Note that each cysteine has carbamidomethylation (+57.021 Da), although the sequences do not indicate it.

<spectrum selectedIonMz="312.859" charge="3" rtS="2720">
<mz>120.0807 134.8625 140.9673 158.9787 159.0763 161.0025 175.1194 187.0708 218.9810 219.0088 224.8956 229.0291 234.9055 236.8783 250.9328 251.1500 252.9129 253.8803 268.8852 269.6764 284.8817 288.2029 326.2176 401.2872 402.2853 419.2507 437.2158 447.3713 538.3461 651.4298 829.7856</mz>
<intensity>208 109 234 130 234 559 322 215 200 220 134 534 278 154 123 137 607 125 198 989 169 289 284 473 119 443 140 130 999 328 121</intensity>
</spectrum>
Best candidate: VGEIHLLR [99%]
Formula: C42H73N13O11
Monoisotopic mass: 935.5553 Da
Cleavages seen: 6 of 7
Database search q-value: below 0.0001
Source protein: Signal transducer and activator of transcription 6 (STAT6, P42226)
Measured neutral mass: 935.555 Da
Order not fixed by the main ion series: G2-E3
Ion assignments:
159.08 int(GE-CO)
175.12 y1
187.07 int(GE)
251.15 int(IH)
269.68 y4²⁺
288.20 y2
326.22 y5²⁺
401.29 y3
419.25 y7²⁺
437.22 int(GEIH)
538.35 y4
651.43 y5

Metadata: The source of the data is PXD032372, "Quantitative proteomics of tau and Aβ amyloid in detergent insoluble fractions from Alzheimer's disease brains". The material is from Homo sapiens. Sample details: material: frontal cortex; clinical group: Alzheimer's disease. Cleaved with trypsin. Spectra were acquired by HCD fragmentation; the instrument was Orbitrap Eclipse.